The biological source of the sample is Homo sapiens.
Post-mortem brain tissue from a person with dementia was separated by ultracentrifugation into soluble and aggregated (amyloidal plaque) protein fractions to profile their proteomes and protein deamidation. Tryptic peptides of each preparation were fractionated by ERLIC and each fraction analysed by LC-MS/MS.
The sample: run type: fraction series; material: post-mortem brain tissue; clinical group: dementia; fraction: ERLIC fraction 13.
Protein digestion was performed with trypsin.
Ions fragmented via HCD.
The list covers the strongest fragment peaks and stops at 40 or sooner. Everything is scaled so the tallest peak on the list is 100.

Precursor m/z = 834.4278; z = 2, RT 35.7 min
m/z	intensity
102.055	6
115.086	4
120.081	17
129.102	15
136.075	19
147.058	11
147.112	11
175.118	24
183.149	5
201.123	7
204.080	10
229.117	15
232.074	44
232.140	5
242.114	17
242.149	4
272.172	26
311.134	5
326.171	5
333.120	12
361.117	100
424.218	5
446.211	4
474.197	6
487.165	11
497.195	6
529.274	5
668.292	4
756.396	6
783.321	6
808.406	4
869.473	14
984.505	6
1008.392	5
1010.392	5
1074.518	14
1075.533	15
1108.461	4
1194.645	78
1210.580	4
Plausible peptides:
#1 [Carbamyl]-MGELPLDINIQEPR | 99%
Modified residues: carbamylation on the N-terminus | Elemental formula: C71H118N20O24S | Precursor mass error: +3.7 ppm | Intensity explained: 67% | Cleavages seen: 9 of 13 | Protein: Sideroflexin-3 (SFXN3, Q9BWM7) | Position in protein: 1-14 | Neutral mass: 1666.841 Da | Stretches of unproven order: M1-G2, P5-L6, N9-I10, Q11-E12
Annotation: {"y1": 175.118, "y2": 272.172, "y4": 529.274, "y6": 756.396, "y7": 869.473, "y8": 984.505, "y10": 1194.645, "b2": 232.074, "b3": 361.117, "b4": 474.197, "a1": 147.058, "a2": 204.080, "a3": 333.120, "internal LD-CO": 201.123, "internal LD": 229.117, "internal IQ": 242.149, "internal PLD": 326.171, "immonium E": 102.055}